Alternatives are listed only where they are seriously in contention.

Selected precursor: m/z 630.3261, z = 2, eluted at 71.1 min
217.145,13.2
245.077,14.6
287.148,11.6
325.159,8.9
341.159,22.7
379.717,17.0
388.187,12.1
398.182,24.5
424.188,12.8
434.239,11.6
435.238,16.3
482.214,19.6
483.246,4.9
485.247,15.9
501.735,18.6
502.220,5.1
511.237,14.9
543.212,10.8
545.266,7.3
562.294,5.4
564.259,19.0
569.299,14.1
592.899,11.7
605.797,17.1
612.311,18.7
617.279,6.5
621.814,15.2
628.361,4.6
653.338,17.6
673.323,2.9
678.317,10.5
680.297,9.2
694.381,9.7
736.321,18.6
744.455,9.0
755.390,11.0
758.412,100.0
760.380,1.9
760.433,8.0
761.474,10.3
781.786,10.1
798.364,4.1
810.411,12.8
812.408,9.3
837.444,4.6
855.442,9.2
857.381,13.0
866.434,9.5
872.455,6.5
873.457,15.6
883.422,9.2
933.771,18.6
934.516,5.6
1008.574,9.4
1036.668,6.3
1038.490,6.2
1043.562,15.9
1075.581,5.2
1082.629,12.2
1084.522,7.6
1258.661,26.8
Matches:
  [Gln->pyro-Glu]-QLYNPVQWTK 0.90
Mods: cyclisation to pyroglutamate on the N-terminus
Molecular formula: C60H86N14O16
Theoretical neutral mass: 1258.6346 Da
Precursor mass error: +2.4 ppm
Share of listed intensity explained: 26%
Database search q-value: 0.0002
Protein: Malonyl CoA-acyl carrier protein transacylase (fabD, Q8X8I7)
Taxon: Escherichia coli
Precursor neutral mass: 1258.638 Da
Fragment ions:
434.24	y3+
562.29	y4+
758.41	y6+
379.72	y6++
872.46	y7+
388.19	b3+
502.22	b4+
545.27	y4-NH3+
855.44	y7-NH3+
621.81	parent-NH3++
612.31	int PVQWT

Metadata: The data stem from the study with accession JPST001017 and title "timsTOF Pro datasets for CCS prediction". Organism: Escherichia coli. Recorded for this sample: run type: fraction series; extract: tryptic digest, SCX StageTip fractionation; fraction: SCX fraction 2. Digestion of the proteins employed trypsin. MS/MS acquired on timsTOF Pro.